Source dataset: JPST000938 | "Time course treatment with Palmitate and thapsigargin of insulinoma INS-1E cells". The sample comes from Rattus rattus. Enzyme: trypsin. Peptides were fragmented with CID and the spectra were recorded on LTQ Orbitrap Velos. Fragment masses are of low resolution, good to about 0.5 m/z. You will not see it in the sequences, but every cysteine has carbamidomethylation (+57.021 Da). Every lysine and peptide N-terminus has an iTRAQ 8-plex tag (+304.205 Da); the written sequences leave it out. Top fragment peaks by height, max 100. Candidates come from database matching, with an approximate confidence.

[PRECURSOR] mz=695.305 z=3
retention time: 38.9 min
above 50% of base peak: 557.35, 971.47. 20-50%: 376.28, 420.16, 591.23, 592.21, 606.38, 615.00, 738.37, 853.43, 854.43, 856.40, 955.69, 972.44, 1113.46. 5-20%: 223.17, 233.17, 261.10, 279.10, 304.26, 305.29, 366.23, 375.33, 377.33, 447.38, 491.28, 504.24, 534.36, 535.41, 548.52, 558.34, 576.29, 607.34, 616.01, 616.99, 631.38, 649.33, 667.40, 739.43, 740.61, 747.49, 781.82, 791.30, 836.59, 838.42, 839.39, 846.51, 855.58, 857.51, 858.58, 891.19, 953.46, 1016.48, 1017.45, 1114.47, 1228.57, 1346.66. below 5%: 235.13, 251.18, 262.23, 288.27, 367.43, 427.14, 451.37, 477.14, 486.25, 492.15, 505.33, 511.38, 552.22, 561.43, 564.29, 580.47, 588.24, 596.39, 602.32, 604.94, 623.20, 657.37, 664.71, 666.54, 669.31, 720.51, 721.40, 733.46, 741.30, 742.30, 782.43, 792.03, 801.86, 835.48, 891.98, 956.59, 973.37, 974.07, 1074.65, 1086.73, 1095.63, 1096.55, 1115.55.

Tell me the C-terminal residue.
Arginine, i.e. R.

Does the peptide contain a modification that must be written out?
No.

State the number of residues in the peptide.
It contains 15 residues.

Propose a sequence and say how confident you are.
DGESYDPYDFSEAER 0.99

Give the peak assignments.
304.26 -> y(2), 375.33 -> y(3), 420.16 -> b(1), 504.24 -> y(4), 505.33 -> y(4) isotope, 548.52 -> y(9)-18(2+), 557.35 -> y(9)(2+), 591.23 -> y(5), 606.38 -> b(3), 615.00 -> y(10)(2+), 738.37 -> y(6), 739.43 -> y(6) isotope, 747.49 -> b(10)(2+), 838.42 -> b(5)-18, 839.39 -> b(5)-18 isotope, 853.43 -> y(7), 854.43 -> y(7) isotope, 856.40 -> b(5), 857.51 -> b(5) isotope, 891.19 -> b(13)(2+), 953.46 -> b(6)-18, 955.69 -> b(14)(2+), 971.47 -> b(6), 972.44 -> b(6) isotope, 1016.48 -> y(8), 1113.46 -> y(9), 1114.47 -> y(9) isotope, 1228.57 -> y(10), 1346.66 -> b(9)